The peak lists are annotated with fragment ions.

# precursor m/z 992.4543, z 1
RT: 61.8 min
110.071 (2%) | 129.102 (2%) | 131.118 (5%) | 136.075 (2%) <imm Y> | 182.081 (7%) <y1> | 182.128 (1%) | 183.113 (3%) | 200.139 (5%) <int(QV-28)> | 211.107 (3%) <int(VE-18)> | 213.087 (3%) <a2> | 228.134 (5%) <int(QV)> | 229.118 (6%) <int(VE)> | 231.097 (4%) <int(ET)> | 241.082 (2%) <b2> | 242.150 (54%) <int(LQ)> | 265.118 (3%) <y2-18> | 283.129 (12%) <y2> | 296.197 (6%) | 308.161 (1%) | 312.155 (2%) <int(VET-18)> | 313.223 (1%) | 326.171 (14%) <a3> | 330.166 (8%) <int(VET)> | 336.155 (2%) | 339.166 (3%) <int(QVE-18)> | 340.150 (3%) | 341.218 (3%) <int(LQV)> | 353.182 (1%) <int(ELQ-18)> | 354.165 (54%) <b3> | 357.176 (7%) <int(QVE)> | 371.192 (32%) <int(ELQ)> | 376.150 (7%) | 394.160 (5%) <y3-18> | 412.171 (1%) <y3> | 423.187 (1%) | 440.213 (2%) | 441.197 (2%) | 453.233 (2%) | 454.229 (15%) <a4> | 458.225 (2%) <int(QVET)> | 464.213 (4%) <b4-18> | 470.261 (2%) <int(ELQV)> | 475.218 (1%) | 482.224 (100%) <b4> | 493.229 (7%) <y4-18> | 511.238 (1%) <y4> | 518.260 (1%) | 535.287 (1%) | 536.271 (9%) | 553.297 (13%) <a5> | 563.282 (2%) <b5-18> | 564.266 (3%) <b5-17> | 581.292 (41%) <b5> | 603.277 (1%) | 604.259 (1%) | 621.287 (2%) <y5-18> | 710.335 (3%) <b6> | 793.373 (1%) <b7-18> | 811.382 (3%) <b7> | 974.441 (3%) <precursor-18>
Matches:
- (-17.03)-QELQVETY | almost certain, 99%
Mods: cyclisation to pyroglutamate on the N-terminus | Chemical formula: C44H65N9O17 | Matched intensity: 89% | Backbone bonds with an ion: 6 of 7 | Protein's organism: Homo sapiens

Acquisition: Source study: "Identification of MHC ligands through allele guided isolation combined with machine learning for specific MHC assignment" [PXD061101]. Material from Homo sapiens was analysed. Experimental condition: strain: LP-1; material: cell line MHC class I immunopeptides; extract: sequential acetonitrile elution (mix). Measurement was carried out with no protease digestion. Fragment spectra were generated by HCD and measured on Q Exactive.